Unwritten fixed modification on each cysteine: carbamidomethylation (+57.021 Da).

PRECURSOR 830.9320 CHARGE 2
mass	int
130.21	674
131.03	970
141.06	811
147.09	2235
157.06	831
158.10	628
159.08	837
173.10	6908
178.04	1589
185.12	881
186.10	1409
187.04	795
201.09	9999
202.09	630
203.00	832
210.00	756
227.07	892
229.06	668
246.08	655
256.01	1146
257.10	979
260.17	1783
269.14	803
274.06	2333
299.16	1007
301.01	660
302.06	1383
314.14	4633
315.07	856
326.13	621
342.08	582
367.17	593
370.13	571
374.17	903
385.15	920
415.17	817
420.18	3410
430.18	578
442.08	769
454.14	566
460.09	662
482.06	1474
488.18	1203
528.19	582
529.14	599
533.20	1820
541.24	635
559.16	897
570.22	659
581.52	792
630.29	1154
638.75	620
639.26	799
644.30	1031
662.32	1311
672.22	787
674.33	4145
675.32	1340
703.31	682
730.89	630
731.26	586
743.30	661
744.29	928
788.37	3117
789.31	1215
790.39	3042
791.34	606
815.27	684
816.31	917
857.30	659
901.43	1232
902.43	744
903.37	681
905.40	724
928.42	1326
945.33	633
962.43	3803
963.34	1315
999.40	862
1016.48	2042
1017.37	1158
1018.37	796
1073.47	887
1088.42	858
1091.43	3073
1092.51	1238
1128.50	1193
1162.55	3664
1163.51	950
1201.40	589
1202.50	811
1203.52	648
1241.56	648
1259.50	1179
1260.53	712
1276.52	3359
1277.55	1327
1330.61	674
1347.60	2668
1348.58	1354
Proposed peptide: SLLANAEGDKEICIK (confident, 99%)
Modifications: only the fixed ones; Formula: C70H121N19O25S; Monoisotopic mass: 1659.8502 Da; Precursor mass error: -0.4 ppm; Matched intensity: 56%; Cleavages seen: 13 of 14; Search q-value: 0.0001; Measured neutral mass: 1659.849 Da; Order not shown by the fragments: S1-L2
Labelled peaks: y1 147.09, y2 260.17, y3 420.18, y4 533.20, y5 662.32, y6 790.39, y7 905.40, y8 962.43, y9 1091.43, y10 1162.55, y11 1276.52, y11²⁺ 638.75, y12 1347.60, y12²⁺ 674.33, y13²⁺ 730.89, b2 201.09, b3 314.14, b4 385.15, b6 570.22, b10 999.40, b11 1128.50, b12 1241.56, y5-H2O 644.30, y8-NH3 945.33, y9-H2O 1073.47, y11-NH3 1259.50, y12-NH3 1330.61, b4-H2O 367.17, a2 173.10, y6+i 791.34, y8+i 963.34, y9+i 1092.51, y10+i 1163.51, y11-NH3+i 1260.53, y11+i 1277.55, y12+i 1348.58

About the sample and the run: Digestion protease: trypsin. Fragmentation: HCD. Fragment m/z values are accurate only to about 0.5.